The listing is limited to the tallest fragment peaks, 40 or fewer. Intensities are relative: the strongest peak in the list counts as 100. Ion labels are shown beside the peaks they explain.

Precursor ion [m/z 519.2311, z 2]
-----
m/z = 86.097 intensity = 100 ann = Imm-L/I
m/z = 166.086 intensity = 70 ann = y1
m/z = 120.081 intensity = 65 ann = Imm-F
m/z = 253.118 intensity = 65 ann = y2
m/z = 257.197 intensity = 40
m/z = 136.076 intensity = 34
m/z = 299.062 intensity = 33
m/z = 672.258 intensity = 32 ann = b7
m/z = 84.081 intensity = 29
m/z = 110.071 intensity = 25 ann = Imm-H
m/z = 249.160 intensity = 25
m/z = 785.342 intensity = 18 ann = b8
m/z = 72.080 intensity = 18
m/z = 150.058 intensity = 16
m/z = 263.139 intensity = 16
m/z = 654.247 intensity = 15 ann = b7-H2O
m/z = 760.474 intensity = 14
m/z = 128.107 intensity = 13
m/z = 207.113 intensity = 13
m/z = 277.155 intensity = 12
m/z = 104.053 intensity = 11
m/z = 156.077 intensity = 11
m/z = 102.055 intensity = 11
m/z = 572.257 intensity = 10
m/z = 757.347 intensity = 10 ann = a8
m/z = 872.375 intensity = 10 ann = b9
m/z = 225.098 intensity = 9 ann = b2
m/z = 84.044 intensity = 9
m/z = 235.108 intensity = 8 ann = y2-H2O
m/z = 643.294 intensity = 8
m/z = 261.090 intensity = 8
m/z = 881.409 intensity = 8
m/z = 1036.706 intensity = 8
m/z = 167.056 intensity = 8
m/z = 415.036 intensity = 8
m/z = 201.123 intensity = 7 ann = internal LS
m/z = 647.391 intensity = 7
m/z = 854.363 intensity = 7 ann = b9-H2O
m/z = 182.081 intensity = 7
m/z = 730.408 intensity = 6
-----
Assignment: HSSDTSGLSF
Estimated confidence: 90%
Other candidates: nothing close
Modifications: none
Molecular formula: C43H64N12O18
Protein match: Cyclin-T1 (CCNT1, O60563)
Species: Homo sapiens
Measured neutral mass: 1036.448 Da
Order taken from the database: H1-S2, S3-G7

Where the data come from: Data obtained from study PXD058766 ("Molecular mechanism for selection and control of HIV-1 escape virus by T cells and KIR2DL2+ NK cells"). Organisms in this study: Homo sapiens and Human immunodeficiency virus 1. The peptides went into the measurement without being digested by a protease. The mass spectrometer used for acquisition was Q Exactive HF.